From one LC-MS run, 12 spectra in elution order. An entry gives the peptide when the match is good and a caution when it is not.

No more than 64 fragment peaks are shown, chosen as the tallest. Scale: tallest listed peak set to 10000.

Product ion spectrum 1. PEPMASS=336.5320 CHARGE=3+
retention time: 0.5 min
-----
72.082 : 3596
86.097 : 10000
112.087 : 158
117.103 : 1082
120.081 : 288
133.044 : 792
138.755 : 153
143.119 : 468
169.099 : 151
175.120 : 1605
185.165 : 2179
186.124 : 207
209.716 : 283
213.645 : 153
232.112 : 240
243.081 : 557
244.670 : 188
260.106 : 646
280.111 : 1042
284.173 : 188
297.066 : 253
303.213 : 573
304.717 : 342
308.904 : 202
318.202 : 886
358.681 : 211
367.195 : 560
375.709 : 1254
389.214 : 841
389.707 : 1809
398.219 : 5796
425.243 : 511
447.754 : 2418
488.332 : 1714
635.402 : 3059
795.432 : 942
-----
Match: LVC[+57.0215]FK[+57.0215]KR
Certainty: likely
Annotation:
y1+ 175.12
y2+ 303.21
y3+ 488.33
y3++ 244.67
y4+ 635.40
y4++ 318.20
y5+ 795.43
y5++ 398.22
y6++ 447.75
y5-NH3++ 389.71
a2+ 185.17
VC[+57.0215]-CO internal 232.11
VC[+57.0215] internal 260.11
immonium V 72.08
immonium L/I 86.10
immonium R-NH3 112.09
immonium F 120.08
immonium C(cam) 133.04

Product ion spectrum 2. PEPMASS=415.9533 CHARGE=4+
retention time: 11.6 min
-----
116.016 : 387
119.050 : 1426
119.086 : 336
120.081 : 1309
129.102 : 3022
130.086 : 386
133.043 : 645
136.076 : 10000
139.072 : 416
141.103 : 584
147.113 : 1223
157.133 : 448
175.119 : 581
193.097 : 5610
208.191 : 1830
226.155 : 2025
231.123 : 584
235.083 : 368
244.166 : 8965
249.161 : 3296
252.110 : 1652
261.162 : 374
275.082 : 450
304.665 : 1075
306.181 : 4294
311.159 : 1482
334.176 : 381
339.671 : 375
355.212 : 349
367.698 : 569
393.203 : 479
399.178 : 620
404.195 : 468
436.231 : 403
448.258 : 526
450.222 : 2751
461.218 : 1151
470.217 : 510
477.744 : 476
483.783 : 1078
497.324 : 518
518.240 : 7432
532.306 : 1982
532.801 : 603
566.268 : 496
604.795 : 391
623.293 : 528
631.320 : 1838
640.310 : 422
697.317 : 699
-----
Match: [+57.0215]-YIADKHNMLGGC[+57.0215]PK
Certainty: likely
Annotation:
y1+ 147.11
y2+ 244.17
y3+ 404.20
y4+ 461.22
y5+ 518.24
y6+ 631.32
b2+ 334.18
b6++ 393.20
b7++ 450.22
y1-H2O+ 129.10
y1-NH3+ 130.09
y2-H2O+ 226.16
a1+ 193.10
a2+ 306.18
HN internal 252.11
GGC[+57.0215] internal 275.08
immonium C(cam) 133.04
immonium Y 136.08

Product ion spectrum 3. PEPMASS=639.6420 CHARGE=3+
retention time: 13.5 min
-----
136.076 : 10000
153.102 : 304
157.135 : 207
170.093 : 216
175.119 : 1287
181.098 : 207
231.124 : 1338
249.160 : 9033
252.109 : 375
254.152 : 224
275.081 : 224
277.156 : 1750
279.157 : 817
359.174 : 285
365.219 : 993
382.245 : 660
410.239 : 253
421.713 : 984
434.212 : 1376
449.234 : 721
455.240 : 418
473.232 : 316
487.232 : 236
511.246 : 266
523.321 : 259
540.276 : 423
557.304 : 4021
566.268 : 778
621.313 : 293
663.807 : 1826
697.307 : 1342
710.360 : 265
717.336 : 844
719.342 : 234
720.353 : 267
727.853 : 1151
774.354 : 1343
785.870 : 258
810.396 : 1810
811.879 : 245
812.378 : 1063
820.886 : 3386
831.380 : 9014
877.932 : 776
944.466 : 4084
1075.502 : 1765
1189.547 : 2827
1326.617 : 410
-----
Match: YIADKHNMLGGC[+57.0215]PK[+27.9949]ER
Certainty: probable
Modifications: carbamidomethylation on C12 and formylation on K14
Intensity explained: 82%
Source protein: Glutathione S-transferase class-mu 26 kDa isozyme (P08515)
Order not fixed by the main ion series: Y1-I2, A3-D4, P13-E15
Annotation:
y1+ 175.12
y4+ 557.30
y4++ 279.16
y5+ 717.34
y5++ 359.17
y6+ 774.35
y7+ 831.38
y8+ 944.47
y9+ 1075.50
y10+ 1189.55
y11+ 1326.62
y11++ 663.81
y12++ 727.85
y14++ 820.89
b2+ 277.16
b7++ 421.71
b8++ 487.23
y4-NH3+ 540.28
y12-NH3++ 719.34
y14-H2O++ 811.88
y14-NH3++ 812.38
b6-H2O+ 710.36
a2+ 249.16
HN internal 252.11
PK[+27.9949] internal 254.15
GGC[+57.0215] internal 275.08
KHNM internal 511.25
immonium Y 136.08

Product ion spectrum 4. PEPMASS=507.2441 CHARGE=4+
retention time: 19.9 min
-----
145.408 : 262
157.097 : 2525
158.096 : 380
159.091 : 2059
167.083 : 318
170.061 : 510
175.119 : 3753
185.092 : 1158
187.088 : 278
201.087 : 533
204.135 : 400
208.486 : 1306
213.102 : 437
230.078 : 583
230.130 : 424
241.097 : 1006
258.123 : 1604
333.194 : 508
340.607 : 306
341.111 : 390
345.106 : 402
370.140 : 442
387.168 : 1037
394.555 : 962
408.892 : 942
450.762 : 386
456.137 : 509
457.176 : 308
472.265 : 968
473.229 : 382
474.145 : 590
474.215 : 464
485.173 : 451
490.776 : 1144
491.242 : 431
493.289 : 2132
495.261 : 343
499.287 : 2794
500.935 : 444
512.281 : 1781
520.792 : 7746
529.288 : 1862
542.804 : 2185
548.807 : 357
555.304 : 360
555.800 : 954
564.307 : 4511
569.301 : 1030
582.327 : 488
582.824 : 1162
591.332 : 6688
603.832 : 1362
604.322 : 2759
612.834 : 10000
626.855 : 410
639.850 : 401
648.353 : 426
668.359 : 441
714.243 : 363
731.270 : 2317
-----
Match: WAEDGGDAPSPSK[+43.0058]RPWAR
Certainty: probable
Modifications: carbamylation on K13
Intensity explained: 61%
Source protein: Prolyl hydroxylase EGLN2 (EGLN2, Q96KS0)
Order not fixed by the main ion series: W1-A2, D4-D7, S12-R14, P15-A17
Annotation:
y1+ 175.12
y4+ 529.29
y7++ 472.27
y8++ 520.79
y9++ 564.31
y10++ 612.83
y10+++ 408.89
y11++ 648.35
b2+ 258.12
b3+ 387.17
b7+ 731.27
y5-NH3+ 668.36
y8-NH3++ 512.28
y9-H2O++ 555.30
y10-H2O++ 603.83
y10-NH3++ 604.32
a2+ 230.13
PS-CO internal 157.10
PS-H2O internal 167.08
PS internal 185.09
AE internal 201.09
DGG internal 230.08
DGGD internal 345.11
immonium W 159.09

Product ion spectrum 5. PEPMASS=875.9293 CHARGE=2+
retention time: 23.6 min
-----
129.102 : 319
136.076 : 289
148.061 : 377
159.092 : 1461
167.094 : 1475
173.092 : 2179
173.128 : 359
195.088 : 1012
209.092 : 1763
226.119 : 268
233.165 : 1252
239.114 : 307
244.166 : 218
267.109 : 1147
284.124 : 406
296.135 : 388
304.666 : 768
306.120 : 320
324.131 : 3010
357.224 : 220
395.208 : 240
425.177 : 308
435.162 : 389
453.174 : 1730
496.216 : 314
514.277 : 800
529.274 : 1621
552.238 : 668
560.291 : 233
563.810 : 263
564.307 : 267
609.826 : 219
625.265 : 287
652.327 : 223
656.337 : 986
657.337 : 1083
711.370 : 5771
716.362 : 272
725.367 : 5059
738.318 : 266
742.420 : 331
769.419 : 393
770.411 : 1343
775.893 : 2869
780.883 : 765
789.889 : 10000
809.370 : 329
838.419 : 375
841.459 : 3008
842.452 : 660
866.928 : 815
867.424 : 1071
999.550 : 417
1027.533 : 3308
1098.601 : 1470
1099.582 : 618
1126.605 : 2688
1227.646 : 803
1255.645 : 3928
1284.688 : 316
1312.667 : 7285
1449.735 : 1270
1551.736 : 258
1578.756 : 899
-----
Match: SIRGDQIAWVEGHEPG
Certainty: confident
Modifications: none
Intensity explained: 75%
Source protein: Prolyl hydroxylase EGLN2 (EGLN2, Q96KS0)
Order not fixed by the main ion series: S1-R3, G4-D5
Annotation:
y2+ 173.09
y5+ 496.22
y6+ 625.27
b3+ 357.22
b5+ 529.27
b6+ 657.34
b7+ 770.41
b8+ 841.46
b9+ 1027.53
b9++ 514.28
b10+ 1126.61
b10++ 563.81
b11+ 1255.65
b12+ 1312.67
b13+ 1449.74
b13++ 725.37
b14+ 1578.76
b14++ 789.89
b15++ 838.42
y3-H2O+ 284.12
b13-H2O++ 716.36
b14-H2O++ 780.88
a2+ 173.13
a7+ 742.42
a10+ 1098.60
a11+ 1227.65
parent-H2O++ 866.93
parent-NH3++ 867.42
GH-CO internal 167.09
GH internal 195.09
HE-CO internal 239.11
HE internal 267.11
EGH-H2O internal 306.12
EGH internal 324.13
EGHE internal 453.17
immonium W 159.09
b10++ isotope 564.31

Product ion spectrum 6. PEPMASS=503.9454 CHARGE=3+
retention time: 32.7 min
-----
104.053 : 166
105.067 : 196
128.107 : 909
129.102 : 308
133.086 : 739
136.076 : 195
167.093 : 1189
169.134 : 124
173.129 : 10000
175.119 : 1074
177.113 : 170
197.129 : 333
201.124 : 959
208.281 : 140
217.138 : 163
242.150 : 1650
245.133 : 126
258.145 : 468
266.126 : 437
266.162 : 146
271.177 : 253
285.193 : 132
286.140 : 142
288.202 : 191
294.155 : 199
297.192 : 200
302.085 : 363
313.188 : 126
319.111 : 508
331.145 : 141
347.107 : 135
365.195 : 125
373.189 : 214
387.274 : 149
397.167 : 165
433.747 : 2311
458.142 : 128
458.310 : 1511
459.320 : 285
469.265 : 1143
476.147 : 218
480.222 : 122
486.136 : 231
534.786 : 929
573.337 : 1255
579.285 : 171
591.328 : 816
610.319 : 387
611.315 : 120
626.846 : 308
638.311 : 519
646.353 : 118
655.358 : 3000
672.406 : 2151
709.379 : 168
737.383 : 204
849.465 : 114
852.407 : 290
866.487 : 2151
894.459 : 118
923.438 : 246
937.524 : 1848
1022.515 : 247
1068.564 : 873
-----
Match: SIGALMAH[+57.0215]VDAVIR
Certainty: probable
Modifications: carbamidomethylation on H8
Intensity explained: 79%
Source protein: Prolyl hydroxylase EGLN2 (EGLN2, Q96KS0)
Order not fixed by the main ion series: S1-I2
Annotation:
y1+ 175.12
y2+ 288.20
y3+ 387.27
y4+ 458.31
y5+ 573.34
y6+ 672.41
y7+ 866.49
y7++ 433.75
y8+ 937.52
y8++ 469.27
y9+ 1068.56
y9++ 534.79
y10++ 591.33
y11++ 626.85
y12++ 655.36
b2+ 201.12
b3+ 258.15
y2-NH3+ 271.18
y7-NH3+ 849.47
y12-H2O++ 646.35
a2+ 173.13
LM-CO internal 217.14
IGA internal 242.15
LM internal 245.13
AH[+57.0215] internal 266.13
H[+57.0215]V-CO internal 266.16
VDA internal 286.14
H[+57.0215]V internal 294.16
AH[+57.0215]V internal 365.20
GALM internal 373.19
MAH[+57.0215] internal 397.17
AH[+57.0215]VD internal 480.22
immonium M 104.05

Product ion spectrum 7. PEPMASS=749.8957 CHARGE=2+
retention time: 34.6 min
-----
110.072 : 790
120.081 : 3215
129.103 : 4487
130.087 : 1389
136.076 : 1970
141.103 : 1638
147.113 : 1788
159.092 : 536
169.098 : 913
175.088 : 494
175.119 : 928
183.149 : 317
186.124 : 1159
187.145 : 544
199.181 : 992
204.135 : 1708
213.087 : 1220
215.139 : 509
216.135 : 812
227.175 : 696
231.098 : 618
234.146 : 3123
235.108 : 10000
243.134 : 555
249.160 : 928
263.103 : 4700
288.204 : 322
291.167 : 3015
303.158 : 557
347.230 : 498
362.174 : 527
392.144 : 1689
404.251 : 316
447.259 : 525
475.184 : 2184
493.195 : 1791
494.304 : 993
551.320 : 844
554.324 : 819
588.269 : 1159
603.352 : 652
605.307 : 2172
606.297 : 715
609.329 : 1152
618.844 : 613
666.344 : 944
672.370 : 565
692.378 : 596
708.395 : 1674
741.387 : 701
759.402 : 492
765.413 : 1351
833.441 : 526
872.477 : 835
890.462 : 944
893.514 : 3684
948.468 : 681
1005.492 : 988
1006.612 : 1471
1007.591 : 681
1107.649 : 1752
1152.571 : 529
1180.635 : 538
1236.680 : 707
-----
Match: DFETLK[+57.0215]VDFLSK
Certainty: possible
Also possible: DFETLKVD[+57.0215]FLSK [unlikely]
Positional isomers that this scan does not fully resolve.
Annotation (top candidate):
y1+ 147.11
y2+ 234.15
y3+ 347.23
y4+ 494.30
y5+ 609.33
y6+ 708.40
y7+ 893.51
y7++ 447.26
y8+ 1006.61
y9+ 1107.65
y9++ 554.32
y10+ 1236.68
y10++ 618.84
y11++ 692.38
b2+ 263.10
b3+ 392.14
b4+ 493.20
b7+ 890.46
b8+ 1005.49
b9+ 1152.57
y1-H2O+ 129.10
y1-NH3+ 130.09
y2-H2O+ 216.14
b4-H2O+ 475.18
b5-H2O+ 588.27
a2+ 235.11
parent-NH3++ 741.39
TL-CO internal 187.15
ET-H2O internal 213.09
TL internal 215.14
ET internal 231.10
VDF internal 362.17
immonium F 120.08

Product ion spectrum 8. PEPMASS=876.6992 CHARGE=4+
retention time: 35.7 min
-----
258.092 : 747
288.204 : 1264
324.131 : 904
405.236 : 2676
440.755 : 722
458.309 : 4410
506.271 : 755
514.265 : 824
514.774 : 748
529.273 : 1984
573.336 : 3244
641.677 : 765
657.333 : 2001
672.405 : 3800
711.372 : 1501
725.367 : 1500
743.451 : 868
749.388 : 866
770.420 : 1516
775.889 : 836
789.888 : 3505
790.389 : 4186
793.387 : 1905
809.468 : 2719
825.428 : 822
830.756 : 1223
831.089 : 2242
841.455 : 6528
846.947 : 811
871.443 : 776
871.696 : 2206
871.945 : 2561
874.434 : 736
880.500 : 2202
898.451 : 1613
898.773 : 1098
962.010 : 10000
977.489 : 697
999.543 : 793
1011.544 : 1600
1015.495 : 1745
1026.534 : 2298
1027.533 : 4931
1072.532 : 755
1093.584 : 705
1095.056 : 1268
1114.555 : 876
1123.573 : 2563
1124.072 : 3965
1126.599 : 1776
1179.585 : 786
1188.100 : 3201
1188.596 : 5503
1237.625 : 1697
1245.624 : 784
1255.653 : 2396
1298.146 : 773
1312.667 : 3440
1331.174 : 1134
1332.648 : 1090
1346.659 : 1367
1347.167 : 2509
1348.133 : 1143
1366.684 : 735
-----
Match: SIRGDQIAWVEGHEPGC[+57.0215]RSIGALMAHVDAVIR via the M+3 peak
Certainty: confident
Modifications: carbamidomethylation on C17
Intensity explained: 85%
Source protein: Prolyl hydroxylase EGLN2 (EGLN2, Q96KS0)
Order not fixed by the main ion series: S1-D5, P15-L23, A29-V30, I31-R32
Annotation:
y2+ 288.20
y4+ 458.31
y5+ 573.34
y6+ 672.41
y7+ 809.47
y7++ 405.24
y8+ 880.50
y8++ 440.76
y9+ 1011.54
y9++ 506.27
y18++ 962.01
y18+++ 641.68
y19++ 1026.53
y20++ 1095.06
y21++ 1123.57
y21+++ 749.39
y22++ 1188.10
y23++ 1237.63
y23+++ 825.43
b5+ 529.27
b6+ 657.33
b7+ 770.42
b8+ 841.46
b9+ 1027.53
b9++ 514.27
b10+ 1126.60
b11+ 1255.65
b12+ 1312.67
b13++ 725.37
b14++ 789.89
b23++ 1245.62
b23+++ 830.76
b24+++ 874.43
b25++ 1346.66
y21-H2O++ 1114.56
y22-NH3++ 1179.59
a9+ 999.54
parent-H2O++++ 871.44
parent-NH3++++ 871.70
EGH internal 324.13
b14++ isotope 790.39
b23+++ isotope 831.09
parent-NH3++++ isotope 871.95
y21++ isotope 1124.07
y22++ isotope 1188.60
b25++ isotope 1347.17

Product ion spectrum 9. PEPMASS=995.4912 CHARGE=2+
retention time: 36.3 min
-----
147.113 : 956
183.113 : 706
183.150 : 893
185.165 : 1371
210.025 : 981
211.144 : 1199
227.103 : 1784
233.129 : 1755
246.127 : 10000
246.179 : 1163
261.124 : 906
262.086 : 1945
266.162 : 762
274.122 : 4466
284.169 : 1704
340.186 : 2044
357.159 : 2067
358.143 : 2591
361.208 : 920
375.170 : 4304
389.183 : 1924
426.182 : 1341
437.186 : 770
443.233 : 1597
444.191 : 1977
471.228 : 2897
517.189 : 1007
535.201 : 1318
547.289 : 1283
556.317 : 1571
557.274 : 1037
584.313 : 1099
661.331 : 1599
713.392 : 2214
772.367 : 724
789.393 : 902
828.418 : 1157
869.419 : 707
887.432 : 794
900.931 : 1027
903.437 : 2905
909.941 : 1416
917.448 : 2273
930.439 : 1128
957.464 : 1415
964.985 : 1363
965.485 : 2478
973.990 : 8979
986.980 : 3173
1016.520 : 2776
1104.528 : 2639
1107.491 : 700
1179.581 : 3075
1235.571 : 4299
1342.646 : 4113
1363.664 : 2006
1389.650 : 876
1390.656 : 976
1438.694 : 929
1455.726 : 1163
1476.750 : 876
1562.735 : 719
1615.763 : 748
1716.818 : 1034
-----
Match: LPEMLK[+43.0058]MFEDRLC[+57.0215]HK
Certainty: likely
Also possible: [+43.0058]-LPEMLKMFEDRLC[+57.0215]HK [unlikely]
Positional isomers that this scan does not fully resolve.
Source protein: Glutathione S-transferase class-mu 26 kDa isozyme (P08515)
Annotation (top candidate):
y1+ 147.11
y2+ 284.17
y5+ 713.39
y6+ 828.42
y7+ 957.46
y8+ 1104.53
y9+ 1235.57
b2+ 211.14
b3+ 340.19
b4+ 471.23
b5+ 584.31
y2-H2O+ 266.16
y10-NH3+ 1389.65
y14-NH3++ 930.44
b7-NH3+ 869.42
a2+ 183.15
a4+ 443.23
a5+ 556.32
parent-NH3++ 986.98
PEM internal 358.14
y10-NH3+ isotope 1390.66

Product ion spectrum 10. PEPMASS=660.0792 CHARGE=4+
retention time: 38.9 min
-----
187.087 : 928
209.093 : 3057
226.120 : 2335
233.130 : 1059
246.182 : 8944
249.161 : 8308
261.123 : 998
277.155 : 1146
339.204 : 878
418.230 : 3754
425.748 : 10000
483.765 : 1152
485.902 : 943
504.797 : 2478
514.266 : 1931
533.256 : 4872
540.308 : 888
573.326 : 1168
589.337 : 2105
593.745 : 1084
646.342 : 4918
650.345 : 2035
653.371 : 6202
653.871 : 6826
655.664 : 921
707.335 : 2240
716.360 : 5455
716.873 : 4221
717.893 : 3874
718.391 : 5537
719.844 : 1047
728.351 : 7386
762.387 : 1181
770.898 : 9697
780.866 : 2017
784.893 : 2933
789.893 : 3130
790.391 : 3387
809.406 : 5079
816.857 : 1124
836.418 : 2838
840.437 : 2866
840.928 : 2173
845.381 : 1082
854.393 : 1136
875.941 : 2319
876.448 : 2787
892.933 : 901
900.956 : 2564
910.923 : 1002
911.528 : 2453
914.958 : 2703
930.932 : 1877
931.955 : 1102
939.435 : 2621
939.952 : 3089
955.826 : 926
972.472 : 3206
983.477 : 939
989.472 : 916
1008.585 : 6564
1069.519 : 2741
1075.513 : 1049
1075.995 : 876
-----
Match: NKKFELGLEFPNLPYYIDGDVK, carrying a calcium ion in place of two protons (+37.947 Da) at an undetermined site
Certainty: probable
Source protein: Glutathione S-transferase class-mu 26 kDa isozyme (P08515)
Annotation:
y2+ 246.18
y4+ 418.23
y5+ 533.26
y6+ 646.34
y7+ 809.41
y8+ 972.47
y9+ 1069.52
y13++ 770.90
y14++ 854.39
y15++ 910.92
y16++ 939.44
b12++ 728.35
b12+++ 485.90
b13++ 784.89
b15++ 914.96
y13-NH3++ 762.39
y14-H2O++ 845.38
y16-NH3++ 930.93
b2-NH3+ 226.12
b12-NH3++ 719.84

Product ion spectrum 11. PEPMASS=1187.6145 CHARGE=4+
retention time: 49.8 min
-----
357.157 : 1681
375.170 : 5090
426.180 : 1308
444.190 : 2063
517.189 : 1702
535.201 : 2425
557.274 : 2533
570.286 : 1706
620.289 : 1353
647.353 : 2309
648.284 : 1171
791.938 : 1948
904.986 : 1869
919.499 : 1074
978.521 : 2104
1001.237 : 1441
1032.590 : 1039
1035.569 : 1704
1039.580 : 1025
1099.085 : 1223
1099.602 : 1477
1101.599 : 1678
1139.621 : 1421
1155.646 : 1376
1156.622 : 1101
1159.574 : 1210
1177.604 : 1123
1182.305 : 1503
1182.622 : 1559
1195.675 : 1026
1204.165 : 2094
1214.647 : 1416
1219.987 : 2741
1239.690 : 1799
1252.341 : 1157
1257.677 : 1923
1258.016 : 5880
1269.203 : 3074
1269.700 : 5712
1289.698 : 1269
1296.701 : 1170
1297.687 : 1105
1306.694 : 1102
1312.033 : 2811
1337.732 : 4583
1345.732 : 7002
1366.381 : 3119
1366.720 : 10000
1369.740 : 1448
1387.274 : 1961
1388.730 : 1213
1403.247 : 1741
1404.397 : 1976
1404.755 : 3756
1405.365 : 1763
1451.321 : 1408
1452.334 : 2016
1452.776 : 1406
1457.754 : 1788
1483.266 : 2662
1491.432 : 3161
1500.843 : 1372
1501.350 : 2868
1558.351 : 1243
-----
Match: C[+57.0215]ITC[+57.0215]IYYLNQNWDVKVHGGLLQIFPEGRPVVANIEPLFDR via the M+3 peak
Certainty: probable
Modifications: carbamidomethylation on C1 and carbamidomethylation on C4
Intensity explained: 55%
Source protein: Prolyl hydroxylase EGLN2 (EGLN2, Q96KS0)
Order not fixed by the main ion series: C1-T3, N9-W12, G18-L20, Q22-I23, P25-E26, G27-R28, P29-E35, P36-R40
Annotation:
y5+ 647.35
y12+ 1369.74
y14++ 791.94
y16++ 904.99
y17++ 978.52
y19++ 1099.09
y20++ 1155.65
y23++ 1269.20
y24++ 1337.73
y25++ 1387.27
y26++ 1451.32
y27++ 1500.84
y28++ 1558.35
y32+++ 1219.99
y33+++ 1257.68
y34+++ 1312.03
y35+++ 1366.38
b3+ 375.17
b4+ 535.20
b5+ 648.28
b35+++ 1366.72
y10-NH3+ 1156.62
b3-H2O+ 357.16
b4-H2O+ 517.19
a5+ 620.29
parent-NH3++++ 1182.62
y33+++ isotope 1258.02
y23++ isotope 1269.70
y27++ isotope 1501.35

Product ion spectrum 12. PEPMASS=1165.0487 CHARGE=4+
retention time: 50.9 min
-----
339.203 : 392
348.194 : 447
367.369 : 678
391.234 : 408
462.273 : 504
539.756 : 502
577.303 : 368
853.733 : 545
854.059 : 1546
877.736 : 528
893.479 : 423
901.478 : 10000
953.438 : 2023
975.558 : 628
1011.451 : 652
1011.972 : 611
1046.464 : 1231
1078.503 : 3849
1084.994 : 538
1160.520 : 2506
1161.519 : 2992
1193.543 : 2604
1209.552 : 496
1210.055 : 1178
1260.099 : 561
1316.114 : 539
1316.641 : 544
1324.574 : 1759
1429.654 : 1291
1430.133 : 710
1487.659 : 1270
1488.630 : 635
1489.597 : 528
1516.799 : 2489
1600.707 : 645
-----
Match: LC[+57.0215]HKTYLNGDHVTHPDFMLYDALDVVLYMDPMC[+57.0215]LDAFPK via the M+2 peak
Certainty: unlikely
Also possible: LC[+57.0215]HKTYLN[+0.9840]GDHVTHPDFMLYDALDVVLYMDPMC[+57.0215]LDAFPK via the M+1 peak [unlikely]
Deamidation and a 13C precursor both add about 1 Da.
Annotation (top candidate):
y3+ 391.23
y4+ 462.27
y5+ 577.30
y9+ 1078.50
y9++ 539.76
y10+ 1193.54
y11+ 1324.57
y12+ 1487.66
y13+ 1600.71

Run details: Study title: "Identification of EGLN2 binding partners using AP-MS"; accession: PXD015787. The sample was taken from Homo sapiens. The study seeks substrates of the prolyl hydroxylase EglN2 in triple negative breast cancer by trapping enzyme-substrate complexes with DMOG (plus hypoxia) treatment. GST-control or GST-EglN2 pull-downs from HIF-1α-depleted breast cancer cells, under normoxia or hypoxia + DMOG, were analysed by LC-MS/MS to find binding partners. Sample conditions: material: cell lysate GST pull-down; extract: GST affinity purification, tryptic peptides. Cleavage enzyme: trypsin. Fragment spectra were generated by HCD and measured on Q Exactive.